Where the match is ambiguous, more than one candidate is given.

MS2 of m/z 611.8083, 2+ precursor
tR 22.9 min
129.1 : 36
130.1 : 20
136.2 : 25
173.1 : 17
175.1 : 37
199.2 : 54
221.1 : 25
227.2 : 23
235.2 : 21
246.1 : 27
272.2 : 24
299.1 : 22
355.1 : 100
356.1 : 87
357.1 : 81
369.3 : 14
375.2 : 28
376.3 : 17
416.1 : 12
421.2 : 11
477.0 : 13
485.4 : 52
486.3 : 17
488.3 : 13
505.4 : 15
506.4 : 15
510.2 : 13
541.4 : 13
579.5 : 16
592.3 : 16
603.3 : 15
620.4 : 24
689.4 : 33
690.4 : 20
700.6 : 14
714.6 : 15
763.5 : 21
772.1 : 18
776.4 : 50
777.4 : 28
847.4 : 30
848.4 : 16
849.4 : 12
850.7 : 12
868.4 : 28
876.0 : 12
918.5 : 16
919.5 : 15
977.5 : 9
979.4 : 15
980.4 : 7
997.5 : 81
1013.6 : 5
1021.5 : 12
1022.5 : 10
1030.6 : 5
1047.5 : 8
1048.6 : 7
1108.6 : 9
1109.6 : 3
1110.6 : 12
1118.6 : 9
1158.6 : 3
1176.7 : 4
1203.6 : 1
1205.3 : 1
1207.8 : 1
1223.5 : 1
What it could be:
1. IQITM[Oxidation]GSTEAR [0.80]
2. IIQTM[Oxidation]GSTEAR [0.15]
Labelled peaks for the first candidate:
| m/z | ion |
|---|---|
| 175.1 | y1 |
| 246.1 | y2 |
| 355.1 | b3 |
| 375.2 | y3 |
| 620.4 | y6 |
| 868.4 | y8 |
| 977.5 | b9 |
| 1030.6 | b10-H2O |

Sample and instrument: Taxonomy: Homo sapiens. The proteins were cleaved with trypsin. The instrument was Orbitrap Fusion, and the fragmentation method was HCD. Expect fragment mass errors of up to 0.5 m/z.